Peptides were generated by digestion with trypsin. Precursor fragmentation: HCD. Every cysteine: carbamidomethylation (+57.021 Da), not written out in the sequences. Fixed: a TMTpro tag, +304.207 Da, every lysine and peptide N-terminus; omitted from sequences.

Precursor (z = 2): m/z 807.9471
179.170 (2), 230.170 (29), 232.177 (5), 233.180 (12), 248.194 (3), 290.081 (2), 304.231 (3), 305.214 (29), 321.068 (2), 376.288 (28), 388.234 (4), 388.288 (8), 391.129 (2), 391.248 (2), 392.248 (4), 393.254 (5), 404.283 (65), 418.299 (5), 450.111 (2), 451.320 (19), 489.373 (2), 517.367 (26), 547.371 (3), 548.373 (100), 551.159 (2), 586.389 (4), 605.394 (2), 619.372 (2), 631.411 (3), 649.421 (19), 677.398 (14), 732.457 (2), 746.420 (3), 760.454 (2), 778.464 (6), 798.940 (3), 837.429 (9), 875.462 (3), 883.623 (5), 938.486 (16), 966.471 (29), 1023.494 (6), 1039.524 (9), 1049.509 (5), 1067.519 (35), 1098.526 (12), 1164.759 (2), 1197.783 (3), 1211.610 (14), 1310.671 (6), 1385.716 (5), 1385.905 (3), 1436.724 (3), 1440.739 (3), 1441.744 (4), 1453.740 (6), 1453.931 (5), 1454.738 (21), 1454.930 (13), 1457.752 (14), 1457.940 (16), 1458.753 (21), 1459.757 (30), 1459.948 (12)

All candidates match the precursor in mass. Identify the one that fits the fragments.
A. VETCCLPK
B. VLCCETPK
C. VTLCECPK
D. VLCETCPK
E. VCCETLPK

VLCCETPK, candidate B. The b and y ions that match come to 5 for A, 13 for B, 5 for C, 9 for D and 5 for E.

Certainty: confident
Labelled peaks:
int. CE	290.081
intact tag	305.214
int. CC	321.068
a1	376.288
int. CET	391.129
b1	404.283
int. CCE	450.111
y1	451.320
a2	489.373
b2	517.367
y2	548.373
int. CCET	551.159
y3-H2O	631.411
y3	649.421
b3	677.398
y4-H2O	760.454
y4	778.464
precursor-H2O 2+	798.940
b4	837.429
y5	938.486
b5	966.471
a6	1039.524
b6-H2O	1049.509
b6	1067.519
y6	1098.526
y7	1211.610